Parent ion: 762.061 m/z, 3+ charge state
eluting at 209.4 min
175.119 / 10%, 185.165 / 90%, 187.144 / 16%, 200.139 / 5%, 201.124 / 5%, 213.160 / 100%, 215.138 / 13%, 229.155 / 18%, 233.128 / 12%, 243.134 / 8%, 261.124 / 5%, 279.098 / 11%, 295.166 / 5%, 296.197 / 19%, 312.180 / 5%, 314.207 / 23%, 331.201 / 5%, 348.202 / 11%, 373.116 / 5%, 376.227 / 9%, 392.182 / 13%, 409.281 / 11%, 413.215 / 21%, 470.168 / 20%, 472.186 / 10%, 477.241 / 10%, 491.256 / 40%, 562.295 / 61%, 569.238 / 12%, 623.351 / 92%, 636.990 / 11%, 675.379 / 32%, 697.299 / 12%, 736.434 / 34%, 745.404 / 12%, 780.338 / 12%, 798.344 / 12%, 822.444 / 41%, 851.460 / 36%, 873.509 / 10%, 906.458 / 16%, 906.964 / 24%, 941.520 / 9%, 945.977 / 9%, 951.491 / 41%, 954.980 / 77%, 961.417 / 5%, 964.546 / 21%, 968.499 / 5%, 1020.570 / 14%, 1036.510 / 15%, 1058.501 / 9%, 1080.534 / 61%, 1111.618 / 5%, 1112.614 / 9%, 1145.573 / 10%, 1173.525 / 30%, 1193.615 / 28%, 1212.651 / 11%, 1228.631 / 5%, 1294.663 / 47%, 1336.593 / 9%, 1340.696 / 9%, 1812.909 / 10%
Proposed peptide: IVYPPC(+57.02)DVQTFLDIPLHEK
Assignment confidence: confident
Share of listed intensity explained: 49%; Cleavages seen: 10 of 18; From protein: GDP-Man:Man(3)GlcNAc(2)-PP-Dol alpha-1,2-mannosyltransferase (ALG11, Q2TAA5); Taxon: Homo sapiens; Order not shown by the fragments: I1-V2, P5-Q9, P15-L16, H17-K19
Assigned peaks: 185.165 = a2; 213.160 = b2; 233.128 = internal YP-CO; 261.124 = internal YP; 312.180 = y5²⁺; 348.202 = internal PLH; 373.116 = internal PC(+57.02)D; 376.227 = b3; 413.215 = y3; 470.168 = internal PPC(+57.02)D; 472.186 = internal PC(+57.02)DV; 569.238 = internal PPC(+57.02)DV; 623.351 = y5; 636.990 = y16³⁺; 697.299 = internal PPC(+57.02)DVQ; 736.434 = y6; 851.460 = y7; 906.458 = y15²⁺; 906.964 = y15²⁺ isotope; 945.977 = y16-H2O²⁺; 954.980 = y16²⁺; 964.546 = y8; 1036.510 = y17²⁺; 1111.618 = y9; 1212.651 = y10

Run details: Taxon: Homo sapiens. The sample: material: peripheral blood mononuclear cell nuclear extract; treatment: none (nuclear proteome); extract: nuclear extract, FASP digest; method: label-free, SAX fractionation; fraction: SAX pH 4. The experiment used HCD for fragmentation.